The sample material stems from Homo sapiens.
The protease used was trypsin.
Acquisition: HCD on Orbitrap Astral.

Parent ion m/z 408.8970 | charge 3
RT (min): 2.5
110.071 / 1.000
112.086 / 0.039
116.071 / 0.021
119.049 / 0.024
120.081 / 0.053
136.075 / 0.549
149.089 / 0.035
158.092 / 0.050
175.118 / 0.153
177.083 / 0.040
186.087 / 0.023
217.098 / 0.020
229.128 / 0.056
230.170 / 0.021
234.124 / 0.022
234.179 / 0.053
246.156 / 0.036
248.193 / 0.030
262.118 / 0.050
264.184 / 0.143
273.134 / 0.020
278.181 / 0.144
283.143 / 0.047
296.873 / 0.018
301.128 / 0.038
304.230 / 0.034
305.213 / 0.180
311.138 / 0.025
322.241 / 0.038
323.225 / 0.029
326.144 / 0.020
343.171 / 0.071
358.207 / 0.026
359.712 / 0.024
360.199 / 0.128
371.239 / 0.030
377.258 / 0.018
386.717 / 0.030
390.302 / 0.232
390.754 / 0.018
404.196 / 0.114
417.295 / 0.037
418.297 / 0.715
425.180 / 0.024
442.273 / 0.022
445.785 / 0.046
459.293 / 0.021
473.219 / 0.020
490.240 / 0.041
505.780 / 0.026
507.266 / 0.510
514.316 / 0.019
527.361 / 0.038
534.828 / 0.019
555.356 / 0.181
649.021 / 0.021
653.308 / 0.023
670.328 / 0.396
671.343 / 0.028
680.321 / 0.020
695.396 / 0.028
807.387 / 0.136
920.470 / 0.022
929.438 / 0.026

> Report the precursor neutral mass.
The expression (m/z − 1.00728) × 3 evaluates to 1223.669 Da.

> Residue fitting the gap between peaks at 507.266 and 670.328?
Observed 163.062, residue mass 163.063, matched to tyrosine (Y).

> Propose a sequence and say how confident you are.
[+304.2071]-LHYFNAR
Probability: 0.99
Alternatives: n/a

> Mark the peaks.
H immonium: 110.071
R-NH3 immonium: 112.086
F immonium: 120.081
Y immonium: 136.075
y1-NH3: 158.092
y1: 175.118
internal-NA: 186.087
y2-NH3: 229.128
internal-FN-CO: 234.124
y2: 246.156
internal-FN: 262.118
internal-HY-CO: 273.134
b2++: 278.181
internal-YF-CO: 283.143
internal-HY: 301.128
whole tag: 305.213
internal-YF: 311.138
y3-NH3: 343.171
b3++: 359.712
y3: 360.199
a1: 390.302
y6++: 404.196
b1: 418.297
internal-YFN: 425.180
y4-NH3: 490.240
y4: 507.266
a2: 527.361
b2: 555.356
y5-NH3: 653.308
y5: 670.328
y6: 807.387

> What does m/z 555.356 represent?
Peak m/z 555.356 -> b2: the first 2 residues (LH), charge 1+.

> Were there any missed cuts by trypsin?
No missed cleavages.

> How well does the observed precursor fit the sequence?
The theoretical m/z is 408.8985, which gives an error of -3.6 ppm.

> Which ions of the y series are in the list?
y1, y2, y3, y4, y5 and y6.